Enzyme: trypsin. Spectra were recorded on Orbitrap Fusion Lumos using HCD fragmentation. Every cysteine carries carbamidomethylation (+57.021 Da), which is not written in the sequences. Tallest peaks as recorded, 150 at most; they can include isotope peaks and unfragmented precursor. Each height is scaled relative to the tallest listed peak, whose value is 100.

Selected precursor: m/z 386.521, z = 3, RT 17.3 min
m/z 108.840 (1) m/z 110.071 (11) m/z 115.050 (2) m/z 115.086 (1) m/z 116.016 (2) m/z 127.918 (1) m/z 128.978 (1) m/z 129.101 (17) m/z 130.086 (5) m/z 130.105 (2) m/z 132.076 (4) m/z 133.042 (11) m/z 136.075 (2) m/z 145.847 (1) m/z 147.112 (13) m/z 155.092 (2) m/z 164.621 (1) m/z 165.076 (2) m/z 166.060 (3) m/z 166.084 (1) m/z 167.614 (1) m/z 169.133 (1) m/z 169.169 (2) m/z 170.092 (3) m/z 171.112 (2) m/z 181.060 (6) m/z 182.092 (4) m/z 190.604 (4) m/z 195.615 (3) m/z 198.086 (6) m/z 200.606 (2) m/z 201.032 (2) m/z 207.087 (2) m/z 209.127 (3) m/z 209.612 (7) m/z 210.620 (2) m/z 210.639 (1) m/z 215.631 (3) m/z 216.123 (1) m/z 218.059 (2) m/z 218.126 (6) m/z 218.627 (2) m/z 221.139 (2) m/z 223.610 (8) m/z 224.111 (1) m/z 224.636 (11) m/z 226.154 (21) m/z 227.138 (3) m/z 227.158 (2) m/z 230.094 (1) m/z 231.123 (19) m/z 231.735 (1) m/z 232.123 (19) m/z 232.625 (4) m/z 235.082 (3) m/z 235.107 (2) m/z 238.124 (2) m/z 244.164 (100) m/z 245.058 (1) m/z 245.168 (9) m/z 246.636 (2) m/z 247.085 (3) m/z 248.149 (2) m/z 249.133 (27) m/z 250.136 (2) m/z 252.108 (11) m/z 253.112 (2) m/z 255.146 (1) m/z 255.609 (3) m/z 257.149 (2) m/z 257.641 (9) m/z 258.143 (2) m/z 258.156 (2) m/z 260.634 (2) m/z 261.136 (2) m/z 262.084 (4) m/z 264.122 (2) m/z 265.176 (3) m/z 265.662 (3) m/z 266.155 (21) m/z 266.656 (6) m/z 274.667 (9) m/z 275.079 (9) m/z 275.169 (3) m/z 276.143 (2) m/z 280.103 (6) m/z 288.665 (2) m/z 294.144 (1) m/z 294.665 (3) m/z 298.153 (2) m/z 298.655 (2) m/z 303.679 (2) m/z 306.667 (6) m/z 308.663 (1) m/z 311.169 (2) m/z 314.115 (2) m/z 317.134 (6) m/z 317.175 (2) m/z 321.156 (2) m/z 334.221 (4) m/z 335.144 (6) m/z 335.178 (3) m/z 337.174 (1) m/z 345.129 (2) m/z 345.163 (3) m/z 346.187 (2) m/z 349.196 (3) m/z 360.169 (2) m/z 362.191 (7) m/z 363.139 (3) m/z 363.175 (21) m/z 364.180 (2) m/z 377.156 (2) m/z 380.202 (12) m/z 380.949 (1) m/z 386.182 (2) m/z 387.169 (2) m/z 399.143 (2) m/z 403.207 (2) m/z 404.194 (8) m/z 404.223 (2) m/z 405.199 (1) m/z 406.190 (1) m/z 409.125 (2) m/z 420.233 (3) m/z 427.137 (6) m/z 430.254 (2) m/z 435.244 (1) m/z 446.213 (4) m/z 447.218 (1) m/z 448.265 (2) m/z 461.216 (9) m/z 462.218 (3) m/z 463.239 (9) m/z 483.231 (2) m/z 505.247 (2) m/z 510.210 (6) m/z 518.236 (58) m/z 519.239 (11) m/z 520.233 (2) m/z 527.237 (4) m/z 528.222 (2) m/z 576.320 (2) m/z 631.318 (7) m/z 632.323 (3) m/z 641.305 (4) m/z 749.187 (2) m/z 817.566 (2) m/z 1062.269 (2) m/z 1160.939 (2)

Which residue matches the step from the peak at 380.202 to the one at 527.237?
Gap: 147.035 | Match: methionine (M) with oxidation | Residue mass: 147.035

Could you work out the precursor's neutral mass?
Subtract 1.00728 from the m/z and multiply the result by 3: 1156.541 Da.

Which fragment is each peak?
147.112 y1, 244.164 y2, 404.194 y3, 461.216 y4, 518.236 y5, 631.318 y6, 380.202 b3, 190.604 b3^2, 527.237 b4, 264.122 b4^2, 129.101 y1-18, 130.086 y1-17, 226.154 y2-18, 227.138 y2-17, 386.182 y3-18, 248.149 b2-18, 249.133 b2-17, 362.191 b3-18, 363.175 b3-17, 182.092 b3-17^2, 463.239 b4-64, 510.210 b4-17, 255.609 b4-17^2, 576.320 b5-64, 115.050 int(GG), 171.112 int(LG), 218.059 int(GC), 224.111 int(HN-28), 252.108 int(HN), 262.084 int(NM[+15.9949]), 275.079 int(GGC), 399.143 int(HNM[+15.9949]), 110.071 Imm-H, 133.042 Imm-C(cam), 130.105 y1-18 iso1, 227.158 y2-18 iso1, 245.168 y2 iso1, 250.136 b2-17 iso1, 253.112 int(HN) iso1, 364.180 b3-17 iso1, 405.199 y3 iso1, 462.218 y4 iso1, 519.239 y5 iso1, 632.323 y6 iso1

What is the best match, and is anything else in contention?
KHNM[+15.9949]LGGCPK
Confidence in the match: 0.99